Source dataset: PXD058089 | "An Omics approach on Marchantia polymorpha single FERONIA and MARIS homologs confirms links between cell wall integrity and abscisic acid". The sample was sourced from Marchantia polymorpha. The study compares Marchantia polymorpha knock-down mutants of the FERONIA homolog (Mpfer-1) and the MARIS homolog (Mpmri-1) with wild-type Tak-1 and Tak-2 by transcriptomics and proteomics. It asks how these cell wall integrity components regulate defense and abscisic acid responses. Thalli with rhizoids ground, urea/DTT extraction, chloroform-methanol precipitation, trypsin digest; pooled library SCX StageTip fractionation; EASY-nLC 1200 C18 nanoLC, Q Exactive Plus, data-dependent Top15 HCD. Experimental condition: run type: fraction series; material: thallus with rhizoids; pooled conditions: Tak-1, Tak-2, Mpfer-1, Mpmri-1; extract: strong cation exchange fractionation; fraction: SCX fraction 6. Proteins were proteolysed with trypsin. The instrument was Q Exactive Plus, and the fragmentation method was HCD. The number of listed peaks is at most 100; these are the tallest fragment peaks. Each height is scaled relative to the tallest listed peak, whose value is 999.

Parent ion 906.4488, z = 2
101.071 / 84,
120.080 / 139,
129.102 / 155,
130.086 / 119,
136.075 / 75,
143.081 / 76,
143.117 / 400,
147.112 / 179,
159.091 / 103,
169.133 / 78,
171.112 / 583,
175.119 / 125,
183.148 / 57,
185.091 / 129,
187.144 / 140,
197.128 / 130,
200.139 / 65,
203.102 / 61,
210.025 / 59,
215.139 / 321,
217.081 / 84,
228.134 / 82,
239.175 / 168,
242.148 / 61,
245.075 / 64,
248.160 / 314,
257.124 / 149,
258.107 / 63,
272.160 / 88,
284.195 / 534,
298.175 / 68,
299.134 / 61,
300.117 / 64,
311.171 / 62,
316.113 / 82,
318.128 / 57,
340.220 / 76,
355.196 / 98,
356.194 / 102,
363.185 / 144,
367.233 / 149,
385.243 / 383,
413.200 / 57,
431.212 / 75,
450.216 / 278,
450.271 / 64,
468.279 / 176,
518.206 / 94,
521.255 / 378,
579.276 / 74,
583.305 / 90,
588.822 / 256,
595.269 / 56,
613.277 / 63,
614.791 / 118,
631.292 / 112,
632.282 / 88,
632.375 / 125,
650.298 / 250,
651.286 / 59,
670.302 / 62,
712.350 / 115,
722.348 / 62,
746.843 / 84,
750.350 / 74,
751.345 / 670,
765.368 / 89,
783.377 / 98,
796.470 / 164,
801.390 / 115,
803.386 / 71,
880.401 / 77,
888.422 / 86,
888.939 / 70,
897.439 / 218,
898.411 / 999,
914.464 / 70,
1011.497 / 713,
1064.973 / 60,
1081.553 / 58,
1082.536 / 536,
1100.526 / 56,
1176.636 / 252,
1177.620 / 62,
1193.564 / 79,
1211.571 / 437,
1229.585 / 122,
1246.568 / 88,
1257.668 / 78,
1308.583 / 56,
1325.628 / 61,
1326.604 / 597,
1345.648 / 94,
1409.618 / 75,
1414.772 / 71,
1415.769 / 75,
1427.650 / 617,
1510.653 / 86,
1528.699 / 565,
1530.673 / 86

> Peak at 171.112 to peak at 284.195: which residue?
Taking the difference yields 113.083, in agreement with leucine or isoleucine (L/I), residue mass 113.084.

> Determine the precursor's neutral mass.
Mass (neutral) 1810.883 Da, computed as (m/z − 1.00728) × 2.

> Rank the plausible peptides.
1. GLLTTDEALFTQ[Deamidated]ASDTK | 99%

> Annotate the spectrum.
y8 (898.41); y9 (1011.50); y7 (751.35); y13 (1427.65); y12 (1326.60); b2 (171.11); y14 (1528.70); y10 (1082.54); b3 (284.20); y11 (1211.57); a2 (143.12); b4 (385.24); y5 (521.26); int(LT) (215.14); y2 (248.16); y4 (450.22); y6 (650.30); precursor-18(2+) (897.44); y1 (147.11); b5-18 (468.28); y1-18 (129.10); b4-18 (367.23); y3 (363.19); int(LT-28) (187.14); Imm-F (120.08); int(LT-18) (197.13); int(TT-18) (185.09); y1-17 (130.09); b7-18 (712.35); b8 (801.39); b13-17 (1345.65); b6-18 (583.31); y6-18 (632.28); int(TD) (217.08); int(DEA) (316.11); y11-18 (1193.56); y8-18 (880.40); int(LTTD) (431.21); int(TTD-18) (300.12); int(DE) (245.08); int(TT) (203.10); int(TTD) (318.13); y12-18 (1308.58)

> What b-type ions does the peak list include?
b2, b3, b4 and b8.

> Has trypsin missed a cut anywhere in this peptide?
Missed cleavages: none.

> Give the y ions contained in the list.
y1, y2, y3, y4, y5, y6, y7, y8, y9, y10, y11, y12, y13 and y14.